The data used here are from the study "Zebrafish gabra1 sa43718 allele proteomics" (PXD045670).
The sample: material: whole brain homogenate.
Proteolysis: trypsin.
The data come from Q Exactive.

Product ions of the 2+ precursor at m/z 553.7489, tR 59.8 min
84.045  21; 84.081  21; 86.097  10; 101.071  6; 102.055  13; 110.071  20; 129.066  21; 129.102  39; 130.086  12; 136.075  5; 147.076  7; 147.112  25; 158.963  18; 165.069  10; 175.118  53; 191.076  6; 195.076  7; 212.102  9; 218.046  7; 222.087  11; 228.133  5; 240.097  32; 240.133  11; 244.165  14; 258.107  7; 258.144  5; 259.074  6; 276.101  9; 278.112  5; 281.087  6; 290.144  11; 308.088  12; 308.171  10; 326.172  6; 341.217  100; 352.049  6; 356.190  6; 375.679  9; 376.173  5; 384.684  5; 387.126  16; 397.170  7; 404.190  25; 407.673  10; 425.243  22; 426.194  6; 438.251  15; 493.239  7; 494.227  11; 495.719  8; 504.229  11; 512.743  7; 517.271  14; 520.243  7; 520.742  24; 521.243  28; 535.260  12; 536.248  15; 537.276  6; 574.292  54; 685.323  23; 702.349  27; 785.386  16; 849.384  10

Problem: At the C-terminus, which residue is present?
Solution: Arginine, i.e. R.

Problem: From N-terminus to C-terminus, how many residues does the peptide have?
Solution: 9 residues in total.

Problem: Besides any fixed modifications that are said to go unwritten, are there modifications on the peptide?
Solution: Yes. Mods: oxidation on M3.

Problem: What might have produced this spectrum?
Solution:
#1 EQM[Oxidation]QGLNDR [99%]

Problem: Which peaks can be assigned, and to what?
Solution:
84.045: imm(E-H2O)
86.097: imm(L/I)
101.071: imm(Q)
102.055: a1
175.118: y1
240.097: b2-H2O
258.107: b2
290.144: y2
404.190: y3
517.271: y4
574.292: y5
685.323: y6-NH3
702.349: y6
785.386: y7-CH4SO
849.384: y7

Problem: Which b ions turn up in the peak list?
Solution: b2.